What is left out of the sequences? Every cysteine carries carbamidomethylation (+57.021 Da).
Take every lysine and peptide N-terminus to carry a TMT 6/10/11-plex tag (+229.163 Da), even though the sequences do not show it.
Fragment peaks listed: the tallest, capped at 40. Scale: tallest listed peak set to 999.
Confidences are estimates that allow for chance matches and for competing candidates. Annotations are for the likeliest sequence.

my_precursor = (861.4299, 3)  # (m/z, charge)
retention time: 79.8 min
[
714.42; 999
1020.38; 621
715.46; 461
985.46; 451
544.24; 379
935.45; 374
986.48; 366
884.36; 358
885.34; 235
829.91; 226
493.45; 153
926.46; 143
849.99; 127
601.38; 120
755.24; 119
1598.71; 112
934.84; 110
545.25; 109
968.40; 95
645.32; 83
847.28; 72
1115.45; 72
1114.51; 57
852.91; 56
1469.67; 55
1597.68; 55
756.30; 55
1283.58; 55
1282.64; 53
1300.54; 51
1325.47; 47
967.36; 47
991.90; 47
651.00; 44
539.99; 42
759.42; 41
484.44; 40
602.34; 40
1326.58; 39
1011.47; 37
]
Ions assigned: 544.24 = y5, 645.32 = y6 +T, 759.42 = y7 +N, 985.46 = y9 +PE, 493.45 = y9^2+, 1114.51 = y10 +E, 1300.54 = y12 +GE, 651.00 = y12^2+, 934.84 = y17^2+, 601.38 = b4, 714.42 = b5 +L, 1597.68 = b13, 1020.38 = b17^2+, 967.36 = y9-H2O, 968.40 = y9-NH3, 1283.58 = y12-NH3, 545.25 = y5 isotope, 602.34 = b4 isotope, 715.46 = b5 isotope
Top hit: NSAVLPPTCLGEEPENTPANSR
Probability correct: 90%
Close rivals: none
Chemical formula: C105[13C]4H177N30[15N]O39S; Theoretical neutral mass: 2581.2645 Da; Precursor mass error: +1.3 ppm; Intensity explained: 60%; Bonds covered: 8 of 21; Protein match: Protein phosphatase 1H (PPM1H, Q9ULR3); Residues: 183-204; Residues whose order the peaks leave open: N1-V4, P6-L10, G11-E12, P14-E15, P18-R22

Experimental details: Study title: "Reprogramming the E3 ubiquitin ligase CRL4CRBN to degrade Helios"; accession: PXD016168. The sample was sourced from Homo sapiens. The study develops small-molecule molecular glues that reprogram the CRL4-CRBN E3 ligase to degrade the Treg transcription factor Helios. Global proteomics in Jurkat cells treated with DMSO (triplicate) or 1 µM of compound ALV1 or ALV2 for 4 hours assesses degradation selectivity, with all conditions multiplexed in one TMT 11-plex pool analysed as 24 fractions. Conditions of this sample: run type: fraction series; strain: Jurkat; material: cells; health: T-cell acute lymphoblastic leukemia cell line; time: 4 hours; tmt channels: vehicle (DMSO) x3, ALV1 1 µM, ALV2 1 µM; fraction: 5. Proteins were proteolysed with trypsin. Instrument = Orbitrap Fusion Lumos; fragmentation = CID. Fragments were measured at unit resolution, so match them within 0.5 m/z.